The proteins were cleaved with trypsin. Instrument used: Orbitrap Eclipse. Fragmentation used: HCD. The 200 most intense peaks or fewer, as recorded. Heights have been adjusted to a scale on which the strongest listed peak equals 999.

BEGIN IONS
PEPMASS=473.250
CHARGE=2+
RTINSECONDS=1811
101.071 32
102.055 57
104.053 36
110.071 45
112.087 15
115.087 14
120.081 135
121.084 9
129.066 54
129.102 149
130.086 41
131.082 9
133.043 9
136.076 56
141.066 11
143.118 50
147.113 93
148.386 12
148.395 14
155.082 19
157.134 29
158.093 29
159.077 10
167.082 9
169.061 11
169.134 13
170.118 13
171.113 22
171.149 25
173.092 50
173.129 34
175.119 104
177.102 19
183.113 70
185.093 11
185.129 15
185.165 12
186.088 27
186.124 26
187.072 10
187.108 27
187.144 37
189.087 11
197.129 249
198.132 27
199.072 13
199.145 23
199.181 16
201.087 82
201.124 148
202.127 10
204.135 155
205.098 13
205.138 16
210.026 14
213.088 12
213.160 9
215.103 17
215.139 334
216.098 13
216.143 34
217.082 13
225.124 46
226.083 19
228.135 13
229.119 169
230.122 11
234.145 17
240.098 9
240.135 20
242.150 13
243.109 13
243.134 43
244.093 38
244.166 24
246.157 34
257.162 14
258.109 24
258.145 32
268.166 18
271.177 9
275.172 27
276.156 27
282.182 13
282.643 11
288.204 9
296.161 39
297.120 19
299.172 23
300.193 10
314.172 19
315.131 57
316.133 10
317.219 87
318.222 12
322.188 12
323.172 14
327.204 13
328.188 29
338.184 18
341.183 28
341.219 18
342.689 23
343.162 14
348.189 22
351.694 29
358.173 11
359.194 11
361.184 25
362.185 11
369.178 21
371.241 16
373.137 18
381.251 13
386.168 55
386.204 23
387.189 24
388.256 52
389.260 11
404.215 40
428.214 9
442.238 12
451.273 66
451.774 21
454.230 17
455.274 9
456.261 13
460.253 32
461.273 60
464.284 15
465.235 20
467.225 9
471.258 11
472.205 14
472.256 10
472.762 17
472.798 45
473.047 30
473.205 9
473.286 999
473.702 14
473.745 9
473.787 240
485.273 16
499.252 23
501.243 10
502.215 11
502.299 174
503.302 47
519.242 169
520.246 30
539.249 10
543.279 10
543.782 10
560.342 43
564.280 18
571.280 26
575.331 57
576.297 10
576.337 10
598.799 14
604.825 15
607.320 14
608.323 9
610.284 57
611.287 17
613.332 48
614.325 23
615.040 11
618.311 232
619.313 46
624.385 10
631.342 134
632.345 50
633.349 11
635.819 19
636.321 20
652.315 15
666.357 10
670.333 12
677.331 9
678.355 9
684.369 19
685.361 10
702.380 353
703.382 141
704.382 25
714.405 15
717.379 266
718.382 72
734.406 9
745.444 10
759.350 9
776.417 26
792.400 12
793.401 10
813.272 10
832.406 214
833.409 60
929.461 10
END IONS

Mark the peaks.
101.071: imm Q
102.055: imm E
129.102: y1-H2O
130.086: y1-NH3
147.113: y1
201.124: a2
202.127: a2 M+1
229.119: b2
230.122: b2 M+1
258.145: y2-H2O
276.156: y2
300.193: a3
328.188: b3
343.162: int. VDQ
359.194: y6++
373.137: int. DQE
386.204: y3-H2O
387.189: y3-NH3
404.215: y3
472.205: int. VDQE
502.215: y4-NH3
519.242: y4
520.246: y4 M+1
618.311: y5
619.313: y5 M+1
717.379: y6
718.382: y6 M+1
832.406: y7
833.409: y7 M+1

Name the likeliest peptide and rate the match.
1. LDVVDQEK, probability 99%
Further peaks fit a co-eluting peptide: EIAENALGK (2+, m/z 472.76): y2 204.135, b2 243.134, b3 314.172, y3 317.219, y4 388.256, y5 502.299, y6 631.342, y7 702.380